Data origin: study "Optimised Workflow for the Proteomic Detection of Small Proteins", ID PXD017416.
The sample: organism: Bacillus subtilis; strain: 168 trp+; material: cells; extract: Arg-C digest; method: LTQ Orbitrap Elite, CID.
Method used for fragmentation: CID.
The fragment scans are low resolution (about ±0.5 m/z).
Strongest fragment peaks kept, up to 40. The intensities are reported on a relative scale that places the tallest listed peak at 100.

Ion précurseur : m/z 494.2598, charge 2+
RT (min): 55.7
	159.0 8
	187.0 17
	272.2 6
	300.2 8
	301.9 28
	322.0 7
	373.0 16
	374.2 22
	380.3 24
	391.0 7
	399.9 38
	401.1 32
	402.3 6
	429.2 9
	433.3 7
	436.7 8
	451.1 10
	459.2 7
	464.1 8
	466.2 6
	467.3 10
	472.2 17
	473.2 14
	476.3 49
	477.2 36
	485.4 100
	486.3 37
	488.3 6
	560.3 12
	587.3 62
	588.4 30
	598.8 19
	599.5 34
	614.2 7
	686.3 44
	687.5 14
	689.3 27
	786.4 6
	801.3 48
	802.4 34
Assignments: 374.2 is y3 +NLK, 473.2 is y4 +V, 587.3 is y5 +N, 686.3 is y6 +V, 801.3 is y7 +D, 436.7 is y8^2 +A, 187.0 is b2 +DA, 301.9 is b3 +D, 614.2 is b6 +VNV, 159.0 is a2, 485.4 is parent-H2O^2, 588.4 is y5+i, 687.5 is y6+i
Plausible peptides:
  DADVNVNLK (99%)
Calculated mass: 986.5033 Da | Error: +1.8 ppm | Explained intensity: 46% | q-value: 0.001 | Specificity: one end was not made by the enzyme | Order not shown by the fragments: N7-K9